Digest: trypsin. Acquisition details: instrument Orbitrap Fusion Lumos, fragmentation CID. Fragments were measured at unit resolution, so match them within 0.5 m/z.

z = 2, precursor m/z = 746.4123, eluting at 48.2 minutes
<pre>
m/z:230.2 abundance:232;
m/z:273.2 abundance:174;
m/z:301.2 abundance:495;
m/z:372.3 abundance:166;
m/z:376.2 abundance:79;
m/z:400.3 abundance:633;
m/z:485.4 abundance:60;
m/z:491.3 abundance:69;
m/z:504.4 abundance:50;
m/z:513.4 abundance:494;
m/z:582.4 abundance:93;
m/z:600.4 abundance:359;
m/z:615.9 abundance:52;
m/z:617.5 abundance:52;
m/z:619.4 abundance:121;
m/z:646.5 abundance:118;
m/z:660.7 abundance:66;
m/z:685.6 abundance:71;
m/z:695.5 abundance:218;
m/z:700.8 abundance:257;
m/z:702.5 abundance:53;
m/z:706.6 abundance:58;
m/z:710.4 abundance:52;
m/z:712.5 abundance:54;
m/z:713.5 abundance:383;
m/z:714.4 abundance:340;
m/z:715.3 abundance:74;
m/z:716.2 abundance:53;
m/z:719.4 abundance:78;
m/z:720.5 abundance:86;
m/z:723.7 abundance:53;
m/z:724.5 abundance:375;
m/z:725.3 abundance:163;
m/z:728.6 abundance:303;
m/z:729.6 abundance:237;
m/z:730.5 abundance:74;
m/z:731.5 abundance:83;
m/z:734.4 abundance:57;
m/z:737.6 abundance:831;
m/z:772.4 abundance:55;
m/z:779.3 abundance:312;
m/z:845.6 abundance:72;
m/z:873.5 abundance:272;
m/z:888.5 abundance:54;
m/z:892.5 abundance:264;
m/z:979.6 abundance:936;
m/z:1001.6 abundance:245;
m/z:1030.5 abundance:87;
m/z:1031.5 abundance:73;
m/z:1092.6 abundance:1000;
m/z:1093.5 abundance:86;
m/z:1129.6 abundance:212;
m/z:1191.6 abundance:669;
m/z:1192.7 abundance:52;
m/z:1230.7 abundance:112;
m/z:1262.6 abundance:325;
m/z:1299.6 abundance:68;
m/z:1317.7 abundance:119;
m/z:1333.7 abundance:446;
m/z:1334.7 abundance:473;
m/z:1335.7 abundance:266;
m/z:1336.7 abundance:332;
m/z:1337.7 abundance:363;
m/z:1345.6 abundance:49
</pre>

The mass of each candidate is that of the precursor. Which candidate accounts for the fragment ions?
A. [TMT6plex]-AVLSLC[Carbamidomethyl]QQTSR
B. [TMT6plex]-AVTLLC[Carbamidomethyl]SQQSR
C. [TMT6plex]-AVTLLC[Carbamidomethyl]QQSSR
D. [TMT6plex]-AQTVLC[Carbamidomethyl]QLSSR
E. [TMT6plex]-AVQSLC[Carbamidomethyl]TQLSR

A
Matched b and y ions stand at 17 for A, 6 for B, 6 for C, 5 for D and 8 for E.

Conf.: 99%
Assignments: 491.3: y4; 619.4: y5; 779.3: y6; 892.5: y7; 979.6: y8; 1092.6: y9; 1191.6: y10; 301.2: b1; 400.3: b2; 513.4: b3; 600.4: b4; 713.5: b5; 873.5: b6; 1001.6: b7; 1129.6: b8; 1230.7: b9; 1317.7: b10; 582.4: b4-H2O; 695.5: b5-H2O; 1299.6: b10-H2O; 273.2: a1; 372.3: a2; 485.4: a3; 845.6: a6; 737.6: precursor-H2O^2; 1093.5: y9 isotope; 1192.7: y10 isotope